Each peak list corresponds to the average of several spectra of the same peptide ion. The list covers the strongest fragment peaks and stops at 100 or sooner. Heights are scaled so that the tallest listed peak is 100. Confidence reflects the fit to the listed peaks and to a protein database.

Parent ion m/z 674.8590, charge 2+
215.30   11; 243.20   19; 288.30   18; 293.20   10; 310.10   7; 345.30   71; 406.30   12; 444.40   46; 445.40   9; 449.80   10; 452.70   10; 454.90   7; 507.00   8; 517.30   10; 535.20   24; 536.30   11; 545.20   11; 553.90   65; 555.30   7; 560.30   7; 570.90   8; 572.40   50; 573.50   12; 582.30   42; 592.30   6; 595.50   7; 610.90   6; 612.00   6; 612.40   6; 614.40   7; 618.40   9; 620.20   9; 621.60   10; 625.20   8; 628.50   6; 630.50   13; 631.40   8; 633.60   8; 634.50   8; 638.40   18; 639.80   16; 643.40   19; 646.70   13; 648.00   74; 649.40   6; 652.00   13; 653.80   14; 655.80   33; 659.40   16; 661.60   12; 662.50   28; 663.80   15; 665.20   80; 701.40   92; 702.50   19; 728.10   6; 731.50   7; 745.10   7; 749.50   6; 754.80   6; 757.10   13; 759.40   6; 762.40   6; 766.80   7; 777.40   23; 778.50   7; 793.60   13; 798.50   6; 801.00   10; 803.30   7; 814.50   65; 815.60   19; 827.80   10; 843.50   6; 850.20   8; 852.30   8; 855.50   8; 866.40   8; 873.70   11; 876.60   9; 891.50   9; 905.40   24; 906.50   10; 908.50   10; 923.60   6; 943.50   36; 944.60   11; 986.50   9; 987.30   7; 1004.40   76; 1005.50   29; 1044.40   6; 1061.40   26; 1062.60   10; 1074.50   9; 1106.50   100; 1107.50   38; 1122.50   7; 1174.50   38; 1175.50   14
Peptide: IEYELEQVGIR 0.99
Modifications: none | Molecular formula: C60H97N15O20 | Theoretical neutral mass: 1347.7034 Da | Share of listed intensity explained: 56% | Order not shown by the fragments: none
Peak annotations: y2 +IR = 288.30, y3 +G = 345.30, y4 +V = 444.40, y5 +Q = 572.40, y6 +E = 701.40, y7 +L = 814.50, y8 +E = 943.50, y9 +Y = 1106.50, y9^2 = 553.90, y10^2 +E = 618.40, b2 +IE = 243.20, b3 +Y = 406.30, b4 +E = 535.20, b6 +LE = 777.40, b7 +Q = 905.40, b8 +V = 1004.40, b9 +G = 1061.40, b10 +I = 1174.50, y5-NH3 = 555.30, b4-H2O = 517.30, b6-H2O = 759.40, b8-H2O = 986.50, b9-NH3 = 1044.40, a2 = 215.30, y4 13C = 445.40, b4 13C = 536.30, y5 13C = 573.50, y6 13C = 702.50, b6 13C = 778.50, y7 13C = 815.60, b7 13C = 906.50, y8 13C = 944.60, b8 13C = 1005.50, b9 13C = 1062.60, y9 13C = 1107.50, b10 13C = 1175.50

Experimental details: Origin (species): Schizosaccharomyces pombe. Fragmentation: CID. Fragment tolerance: 0.5 m/z.